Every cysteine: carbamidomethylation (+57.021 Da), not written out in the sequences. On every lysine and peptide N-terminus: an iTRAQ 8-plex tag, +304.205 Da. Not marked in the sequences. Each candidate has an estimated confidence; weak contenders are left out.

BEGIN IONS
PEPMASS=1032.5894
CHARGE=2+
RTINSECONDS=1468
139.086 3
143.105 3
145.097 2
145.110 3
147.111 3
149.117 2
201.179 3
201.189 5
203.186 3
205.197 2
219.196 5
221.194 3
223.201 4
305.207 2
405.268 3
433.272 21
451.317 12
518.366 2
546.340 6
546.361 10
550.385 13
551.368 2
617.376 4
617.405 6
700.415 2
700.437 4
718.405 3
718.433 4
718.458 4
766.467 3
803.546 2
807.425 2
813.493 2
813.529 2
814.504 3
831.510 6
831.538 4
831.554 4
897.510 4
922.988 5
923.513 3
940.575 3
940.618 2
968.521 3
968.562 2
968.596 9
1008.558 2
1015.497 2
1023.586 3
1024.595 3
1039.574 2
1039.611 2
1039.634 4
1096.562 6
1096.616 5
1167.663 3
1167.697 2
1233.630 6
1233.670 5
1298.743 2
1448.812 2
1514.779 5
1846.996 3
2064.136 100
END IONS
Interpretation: QIATLHAQMTDVK (0.99)
Molecular formula: C76[13C]14H154N24[15N]2O26S | Precursor mass error: -0.8 ppm | Bonds covered: 10 of 12 | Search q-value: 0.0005
Annotation:
451.317 y1
550.385 y2
766.467 y4
897.510 y5
1096.616 y7
1233.670 y8
433.272 b1
546.361 b2
718.433 b4
831.538 b5
968.596 b6
1039.611 b7
1167.663 b8
1298.743 b9
1514.779 b11
807.425 b12^2
700.437 b4-H2O
813.529 b5-H2O
814.504 b5-NH3
518.366 a2
1023.586 prec-H2O^2

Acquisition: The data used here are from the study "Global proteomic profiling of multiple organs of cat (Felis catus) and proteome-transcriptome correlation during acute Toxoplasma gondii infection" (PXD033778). Sampled organism(s): Felis catus. Experimental condition: time: 7 days post-infection. For digestion, trypsin was used. Instrument used: TripleTOF 5600.